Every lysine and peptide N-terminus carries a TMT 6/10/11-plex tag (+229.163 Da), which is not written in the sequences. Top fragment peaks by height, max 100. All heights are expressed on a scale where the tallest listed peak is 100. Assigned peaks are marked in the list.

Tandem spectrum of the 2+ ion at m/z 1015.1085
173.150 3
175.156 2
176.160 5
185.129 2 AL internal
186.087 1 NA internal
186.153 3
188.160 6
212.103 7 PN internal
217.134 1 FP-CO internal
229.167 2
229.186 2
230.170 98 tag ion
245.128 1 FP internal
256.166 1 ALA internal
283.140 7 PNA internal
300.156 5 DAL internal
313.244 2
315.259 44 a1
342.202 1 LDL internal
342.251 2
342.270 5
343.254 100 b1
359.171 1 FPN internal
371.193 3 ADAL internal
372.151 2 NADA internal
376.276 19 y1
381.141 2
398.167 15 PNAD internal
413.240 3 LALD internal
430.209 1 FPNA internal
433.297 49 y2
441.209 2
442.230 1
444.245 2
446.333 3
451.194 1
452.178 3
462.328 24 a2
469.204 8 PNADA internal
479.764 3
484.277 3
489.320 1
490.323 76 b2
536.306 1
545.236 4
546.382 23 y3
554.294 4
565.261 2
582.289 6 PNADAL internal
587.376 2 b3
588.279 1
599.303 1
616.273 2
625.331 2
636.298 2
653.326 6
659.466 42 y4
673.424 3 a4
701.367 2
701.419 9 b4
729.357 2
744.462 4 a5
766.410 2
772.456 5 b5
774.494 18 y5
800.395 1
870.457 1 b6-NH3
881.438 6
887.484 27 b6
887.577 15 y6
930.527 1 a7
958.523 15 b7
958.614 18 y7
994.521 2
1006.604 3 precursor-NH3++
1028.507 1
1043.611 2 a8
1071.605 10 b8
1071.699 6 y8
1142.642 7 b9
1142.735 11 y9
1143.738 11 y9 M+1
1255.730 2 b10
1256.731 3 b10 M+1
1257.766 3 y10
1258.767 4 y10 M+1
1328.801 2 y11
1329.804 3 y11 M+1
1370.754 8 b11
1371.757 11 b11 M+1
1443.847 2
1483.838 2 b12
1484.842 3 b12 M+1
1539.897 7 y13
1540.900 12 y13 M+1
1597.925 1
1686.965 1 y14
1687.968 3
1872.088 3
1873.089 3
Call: LFPNADALALDLLGK
Probability: 0.99
PTMs: only the fixed ones
Chemical formula: C89[13C]8H159N19[15N]2O25
Calculated monoisotopic mass: 2028.2025 Da
Mass error: -0.0 ppm
Intensity explained: 88%
Backbone bonds with an ion: 14 of 14
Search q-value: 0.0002
Residues the ladder does not order: none

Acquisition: The analysed material came from Drosophila melanogaster. Sample details: run type: fraction series; strain: w1118; material: thorax (skeletal muscle), male; mixed conditions: age 1 week and 8 weeks; fraction: 11. Protease for the digest: trypsin. Note that the data were acquired on Orbitrap Fusion with HCD fragmentation.